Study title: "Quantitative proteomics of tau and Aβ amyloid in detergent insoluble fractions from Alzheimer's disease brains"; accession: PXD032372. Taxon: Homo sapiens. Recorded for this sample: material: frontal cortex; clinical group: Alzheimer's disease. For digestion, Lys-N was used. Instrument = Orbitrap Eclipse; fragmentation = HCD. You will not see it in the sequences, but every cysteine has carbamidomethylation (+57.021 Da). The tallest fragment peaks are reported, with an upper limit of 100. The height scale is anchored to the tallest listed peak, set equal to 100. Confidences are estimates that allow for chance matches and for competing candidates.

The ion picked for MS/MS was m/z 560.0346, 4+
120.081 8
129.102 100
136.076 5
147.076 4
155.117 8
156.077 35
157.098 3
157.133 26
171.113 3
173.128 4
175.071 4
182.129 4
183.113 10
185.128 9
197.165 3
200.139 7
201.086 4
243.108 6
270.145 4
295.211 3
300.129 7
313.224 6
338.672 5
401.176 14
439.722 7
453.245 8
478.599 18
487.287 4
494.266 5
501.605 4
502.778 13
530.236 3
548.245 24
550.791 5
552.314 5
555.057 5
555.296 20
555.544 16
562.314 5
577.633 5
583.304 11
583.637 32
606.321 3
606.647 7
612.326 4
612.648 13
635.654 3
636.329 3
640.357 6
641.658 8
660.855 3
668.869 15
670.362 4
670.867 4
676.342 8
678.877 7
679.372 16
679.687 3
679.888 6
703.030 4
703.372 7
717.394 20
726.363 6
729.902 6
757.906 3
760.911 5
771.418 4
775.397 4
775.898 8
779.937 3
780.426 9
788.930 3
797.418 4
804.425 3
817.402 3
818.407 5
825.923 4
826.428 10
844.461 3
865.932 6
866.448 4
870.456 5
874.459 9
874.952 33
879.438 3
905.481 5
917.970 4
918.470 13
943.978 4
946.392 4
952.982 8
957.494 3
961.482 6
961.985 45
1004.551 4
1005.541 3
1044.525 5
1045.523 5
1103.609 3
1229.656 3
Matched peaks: b4 at 494.266; b8 at 905.481; b8++ at 453.245; b9 +V at 1004.551; b9++ at 502.778; b10 +V at 1103.609; b10++ at 552.314; y2-H2O at 201.086; b18-H2O++ at 957.494
Leading candidate: KDHLPVSQVVVGDTDRQGSEA [low]
Neutral mass: 2236.109 Da
Probably co-isolated: KAISSPTVSRLTDTTKFTGSH [z=4] - y1 at 156.077; b2 at 200.139; y2 at 243.108; y3 at 300.129; b3 at 313.224; y4 at 401.176; b5 at 487.287; y5 at 548.245; y6 at 676.342